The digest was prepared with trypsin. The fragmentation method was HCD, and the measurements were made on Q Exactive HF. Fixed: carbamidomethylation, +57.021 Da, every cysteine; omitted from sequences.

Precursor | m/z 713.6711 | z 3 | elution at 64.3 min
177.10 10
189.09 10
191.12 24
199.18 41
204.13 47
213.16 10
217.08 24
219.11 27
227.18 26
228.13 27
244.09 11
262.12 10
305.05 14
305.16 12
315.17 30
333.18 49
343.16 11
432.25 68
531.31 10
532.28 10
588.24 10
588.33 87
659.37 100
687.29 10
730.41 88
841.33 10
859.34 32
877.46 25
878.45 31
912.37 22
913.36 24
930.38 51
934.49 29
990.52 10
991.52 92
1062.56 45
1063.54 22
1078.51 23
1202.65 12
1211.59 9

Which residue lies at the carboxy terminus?
K (lysine).

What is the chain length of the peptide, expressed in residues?
Its length is 23 residues.

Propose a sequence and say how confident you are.
INDTN[Deamidated]GAGDAFAGGFAAGVVEGK
ID confidence: 0.90
Close rivals: none in contention

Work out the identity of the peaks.
m/z 659.37: y7
m/z 991.52: y11
m/z 730.41: y8
m/z 588.33: y6
m/z 432.25: y4
m/z 930.38: b10
m/z 333.18: y3
m/z 204.13: y2
m/z 1062.56: y12
m/z 859.34: b9
m/z 315.17: a3
m/z 934.49: y10
m/z 228.13: b2
m/z 219.11: internal-AF
m/z 191.12: internal-AF-CO
m/z 913.36: b10-NH3
m/z 217.08: internal-DT
m/z 912.37: b10-H2O
m/z 244.09: internal-N[Deamidated]GA
m/z 343.16: b3
m/z 687.29: b7
m/z 189.09: internal-DT-CO
m/z 531.31: y5
m/z 262.12: internal-GGF
m/z 841.33: b9-H2O

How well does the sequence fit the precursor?
A theoretical m/z of 713.6712 puts the error at -0.1 ppm.